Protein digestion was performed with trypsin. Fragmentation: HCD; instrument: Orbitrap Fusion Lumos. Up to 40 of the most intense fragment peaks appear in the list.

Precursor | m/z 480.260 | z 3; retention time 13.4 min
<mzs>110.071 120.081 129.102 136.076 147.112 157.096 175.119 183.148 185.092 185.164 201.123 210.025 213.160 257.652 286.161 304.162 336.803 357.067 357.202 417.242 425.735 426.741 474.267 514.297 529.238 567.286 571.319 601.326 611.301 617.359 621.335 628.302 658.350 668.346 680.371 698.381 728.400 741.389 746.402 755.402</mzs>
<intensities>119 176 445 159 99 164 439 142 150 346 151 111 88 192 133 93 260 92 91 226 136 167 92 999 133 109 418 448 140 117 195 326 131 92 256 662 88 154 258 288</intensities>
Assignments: {"514.297": "y4", "698.381": "y6", "601.326": "y5", "129.102": "a1", "175.119": "y1", "628.302": "b5", "680.371": "y6-H2O", "417.242": "y3", "257.652": "y4^2", "157.096": "b1", "741.389": "b6", "185.092": "internal PS", "304.162": "y2"}
Leading candidate: [Carbamidomethyl]-VNNKDLPSPIER [moderate]; else VNNKD[Carbamidomethyl]LPSPIER [very weak]
These differ only in where the modification sits.